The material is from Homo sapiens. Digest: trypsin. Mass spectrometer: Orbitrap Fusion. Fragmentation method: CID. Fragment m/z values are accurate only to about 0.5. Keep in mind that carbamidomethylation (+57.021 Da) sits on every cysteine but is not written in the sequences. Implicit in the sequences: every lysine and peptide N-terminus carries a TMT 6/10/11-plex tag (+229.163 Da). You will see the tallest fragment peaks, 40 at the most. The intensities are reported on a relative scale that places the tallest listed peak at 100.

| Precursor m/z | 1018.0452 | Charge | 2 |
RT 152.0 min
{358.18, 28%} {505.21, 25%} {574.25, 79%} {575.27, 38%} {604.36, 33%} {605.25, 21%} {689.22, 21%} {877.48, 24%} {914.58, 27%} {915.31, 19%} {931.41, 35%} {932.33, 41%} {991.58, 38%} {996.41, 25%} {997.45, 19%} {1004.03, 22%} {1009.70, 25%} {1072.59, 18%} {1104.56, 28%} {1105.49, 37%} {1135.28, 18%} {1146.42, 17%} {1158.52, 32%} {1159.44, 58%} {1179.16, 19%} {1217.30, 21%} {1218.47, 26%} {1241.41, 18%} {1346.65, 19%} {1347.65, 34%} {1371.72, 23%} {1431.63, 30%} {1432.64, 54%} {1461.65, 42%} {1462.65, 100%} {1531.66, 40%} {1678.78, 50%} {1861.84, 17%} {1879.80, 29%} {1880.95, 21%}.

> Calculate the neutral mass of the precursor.
The value is 2034.076 Da, the product of (m/z − 1.00728) and 2.

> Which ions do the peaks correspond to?
y5 = 574.25, y6 +D = 689.22, y8 +LE = 931.41, y10 +NI = 1158.52, y12 +CI = 1431.63, b1 +Q = 358.18, b2 +F = 505.21, b3 +V = 604.36, b5 +CI = 877.48, b6 +N = 991.58, b7 +I = 1104.56, b9 +LE = 1346.65, b10 +D = 1461.65, y5+i = 575.27

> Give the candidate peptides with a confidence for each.
QFVCINILEDTQAVR
Match confidence: 99%

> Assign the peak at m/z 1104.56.
That's b7 at m/z 1104.56, in other words the first 7 residues (QFVCINI), charge 1+.